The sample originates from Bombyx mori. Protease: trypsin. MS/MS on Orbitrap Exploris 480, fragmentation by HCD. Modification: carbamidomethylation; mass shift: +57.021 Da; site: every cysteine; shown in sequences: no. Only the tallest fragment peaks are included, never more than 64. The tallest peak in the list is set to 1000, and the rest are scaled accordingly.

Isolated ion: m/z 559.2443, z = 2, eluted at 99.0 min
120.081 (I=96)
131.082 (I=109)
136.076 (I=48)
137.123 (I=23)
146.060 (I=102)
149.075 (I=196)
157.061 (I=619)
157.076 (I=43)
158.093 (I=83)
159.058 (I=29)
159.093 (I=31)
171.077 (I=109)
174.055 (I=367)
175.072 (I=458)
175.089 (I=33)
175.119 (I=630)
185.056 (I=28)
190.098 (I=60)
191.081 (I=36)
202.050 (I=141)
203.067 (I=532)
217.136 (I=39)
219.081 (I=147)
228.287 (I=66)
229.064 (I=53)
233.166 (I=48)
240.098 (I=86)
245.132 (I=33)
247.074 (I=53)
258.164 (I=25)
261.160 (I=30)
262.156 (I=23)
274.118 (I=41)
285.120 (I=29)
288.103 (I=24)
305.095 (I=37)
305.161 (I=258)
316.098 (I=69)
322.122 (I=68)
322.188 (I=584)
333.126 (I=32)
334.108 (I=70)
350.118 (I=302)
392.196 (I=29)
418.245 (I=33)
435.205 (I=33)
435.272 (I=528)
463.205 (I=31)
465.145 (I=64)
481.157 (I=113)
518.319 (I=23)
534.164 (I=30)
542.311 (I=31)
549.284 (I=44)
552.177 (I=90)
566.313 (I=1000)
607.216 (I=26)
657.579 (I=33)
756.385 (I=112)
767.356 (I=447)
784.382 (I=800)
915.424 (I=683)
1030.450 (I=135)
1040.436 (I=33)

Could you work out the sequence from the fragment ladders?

The precursor m/z of 559.2443 at charge 2+ translates to a neutral mass of 1116.474 Da.

From a start of water plus a proton (19.018), the y ions read from the C-terminal end:
y1 175.119: +156.101 = R
y2 322.188: +147.069 = F
y3 435.272: +113.084 = L/I
y4 566.313: +131.041 = M
y? 784.382: +218.069 = tentatively A + M(+15.99), or M + S, order unknown
y? 915.424: +131.042 = M
y? 1030.450: +115.026 = D
How far from the last y ion to MH+? 87.03 = S

In the b series, reading runs from the N-terminus and begins at a proton (1.007):
b2 203.067: +202.060 = tentatively A + M, or D + S, order unknown
b3 334.108: +131.041 = M
b? 552.177: +218.069 = tentatively A + M(+15.99), or M + S, order unknown

Reading, N- to C-terminus: SDM<gap 218.069>MLFR (unresolved stretches are given as masses). L is written for L/I.

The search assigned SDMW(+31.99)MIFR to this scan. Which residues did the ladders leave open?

Gap 218.069 -> W(+31.99) (218.069)
The peptide's calculated mass is 1116.473 Da.

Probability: 90%
What each peak is: {"immonium F": 120.08, "y1-NH3": 158.09, "immonium W": 159.09, "a2": 175.07, "y1": 175.12, "b2-H2O": 185.06, "b2": 203.07, "internal MI-CO": 217.14, "internal DM-CO": 219.08, "internal IF-CO": 233.17, "internal MI": 245.13, "internal DM": 247.07, "internal IF": 261.16, "y2-NH3": 305.16, "b3-H2O": 316.10, "internal MW(+31.99)-CO": 322.12, "y2": 322.19, "b3": 334.11, "internal MW(+31.99)": 350.12, "y3-NH3": 418.25, "y3": 435.27, "internal W(+31.99)MI": 463.21, "internal DMW(+31.99)": 465.15, "internal MW(+31.99)M": 481.16, "b4-H2O": 534.16, "y4-NH3": 549.28, "b4": 552.18, "y4": 566.31, "y5-NH3": 767.36, "y5": 784.38, "y6": 915.42, "y7": 1030.45}